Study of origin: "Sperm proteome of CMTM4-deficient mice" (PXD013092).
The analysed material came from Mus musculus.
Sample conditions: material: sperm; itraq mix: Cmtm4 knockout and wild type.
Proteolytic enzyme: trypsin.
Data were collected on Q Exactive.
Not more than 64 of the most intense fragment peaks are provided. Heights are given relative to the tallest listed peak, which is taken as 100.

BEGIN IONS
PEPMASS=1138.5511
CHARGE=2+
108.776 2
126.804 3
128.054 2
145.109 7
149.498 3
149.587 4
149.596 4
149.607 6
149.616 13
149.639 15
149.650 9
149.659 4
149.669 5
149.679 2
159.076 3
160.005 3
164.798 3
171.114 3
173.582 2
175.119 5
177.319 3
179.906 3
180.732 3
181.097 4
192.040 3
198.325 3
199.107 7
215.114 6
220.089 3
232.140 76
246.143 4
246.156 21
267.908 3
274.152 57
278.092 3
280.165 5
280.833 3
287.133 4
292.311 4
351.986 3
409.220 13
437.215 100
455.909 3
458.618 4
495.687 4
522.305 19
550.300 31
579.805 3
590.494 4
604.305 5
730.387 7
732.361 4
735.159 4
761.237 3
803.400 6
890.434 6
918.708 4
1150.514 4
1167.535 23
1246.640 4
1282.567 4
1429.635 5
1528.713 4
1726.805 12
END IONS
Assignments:
tag ion	145.109
internal SA	159.076
internal AV	171.114
y1	175.119
internal PT-H2O	181.097
internal PT	199.107
y2-NH3	215.114
y2	232.140
a1	246.156
b1	274.152
internal SAQ	287.133
a2	409.220
b2	437.215
a3	522.305
b3	550.300
y6	604.305
b5-H2O	730.387
y7	732.361
y8	803.400
y9	890.434
y11-NH3	1150.514
y11	1167.535
y12	1282.567
y13	1429.635
y14	1528.713
y16	1726.805
Possible identities:
1. [iTRAQ4plex]-EYIPTVFDNYSAQSAVDGR, almost certain
Mods: an iTRAQ 4-plex tag on the N-terminus; Calculated mass: 2275.0879 Da; Error: -0.1 ppm; Share of listed intensity explained: 74%; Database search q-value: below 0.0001; From protein: Rho-related GTP-binding protein RhoG (Rhog, P84096); Location: 31-49; Taxon: Mus musculus; Residues the ladder does not order: P4-T5, N9-Y10, S14-D17